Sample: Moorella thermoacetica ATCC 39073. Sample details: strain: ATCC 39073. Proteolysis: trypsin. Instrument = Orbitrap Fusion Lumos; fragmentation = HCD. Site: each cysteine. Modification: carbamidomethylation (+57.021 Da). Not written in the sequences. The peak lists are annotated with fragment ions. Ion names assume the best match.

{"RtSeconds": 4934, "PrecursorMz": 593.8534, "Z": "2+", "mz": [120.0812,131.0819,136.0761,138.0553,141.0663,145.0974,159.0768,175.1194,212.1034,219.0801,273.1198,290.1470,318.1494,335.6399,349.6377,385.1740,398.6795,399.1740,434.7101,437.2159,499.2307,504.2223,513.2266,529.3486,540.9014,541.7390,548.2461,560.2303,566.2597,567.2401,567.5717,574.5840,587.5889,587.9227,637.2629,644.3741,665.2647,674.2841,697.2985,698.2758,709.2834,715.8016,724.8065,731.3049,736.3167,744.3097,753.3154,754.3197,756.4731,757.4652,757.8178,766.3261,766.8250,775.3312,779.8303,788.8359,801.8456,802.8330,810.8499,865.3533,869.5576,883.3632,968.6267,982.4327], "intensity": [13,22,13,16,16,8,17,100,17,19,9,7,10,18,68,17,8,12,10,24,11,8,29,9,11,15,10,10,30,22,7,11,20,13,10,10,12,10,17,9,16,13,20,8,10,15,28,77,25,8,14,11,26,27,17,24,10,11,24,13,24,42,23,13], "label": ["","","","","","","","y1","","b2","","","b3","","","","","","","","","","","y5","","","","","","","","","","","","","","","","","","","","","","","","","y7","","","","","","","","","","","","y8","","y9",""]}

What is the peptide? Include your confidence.
AM(ox)VINLAILGR, probability 99%

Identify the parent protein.
Thiamine-monophosphate kinase (thiL, Q2RJB8), residues 134 to 144 (not unique: other genes encoding it, 1).

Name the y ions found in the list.
y1, y5, y7, y8 and y9.

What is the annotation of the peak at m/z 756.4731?
m/z: 756.4731 | Ion: y7 | Description: the last 7 residues (NLAILGR), charge 1+

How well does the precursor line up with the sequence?
Computed m/z 593.8525, giving +1.6 ppm error.